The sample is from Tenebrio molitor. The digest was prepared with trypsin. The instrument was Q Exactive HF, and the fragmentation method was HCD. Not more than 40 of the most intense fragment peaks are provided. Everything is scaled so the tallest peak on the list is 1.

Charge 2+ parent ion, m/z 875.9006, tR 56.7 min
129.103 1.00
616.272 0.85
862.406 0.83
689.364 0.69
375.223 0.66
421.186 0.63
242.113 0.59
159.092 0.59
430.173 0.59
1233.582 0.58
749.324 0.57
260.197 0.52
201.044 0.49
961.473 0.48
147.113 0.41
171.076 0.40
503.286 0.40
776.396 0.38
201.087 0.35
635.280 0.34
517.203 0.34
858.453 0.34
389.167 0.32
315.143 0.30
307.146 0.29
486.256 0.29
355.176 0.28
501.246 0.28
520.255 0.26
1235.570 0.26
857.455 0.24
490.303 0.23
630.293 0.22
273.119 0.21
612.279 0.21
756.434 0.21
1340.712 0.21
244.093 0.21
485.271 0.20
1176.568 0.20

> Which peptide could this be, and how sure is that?
STAEEGSQVLNDVNC(+57.02)K
Assignment confidence: 99%

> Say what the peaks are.
- 147.113: y1+
- 307.146: y2+
- 421.186: y3+
- 520.255: y4+
- 635.280: y5+
- 749.324: y6+
- 862.406: y7+
- 961.473: y8+
- 1176.568: y10+
- 1233.582: y11+
- 389.167: b4+
- 129.103: y1-H2O+
- 171.076: b2-H2O+
- 242.113: b3-H2O+
- 273.119: internal GSQ

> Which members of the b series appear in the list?
b4.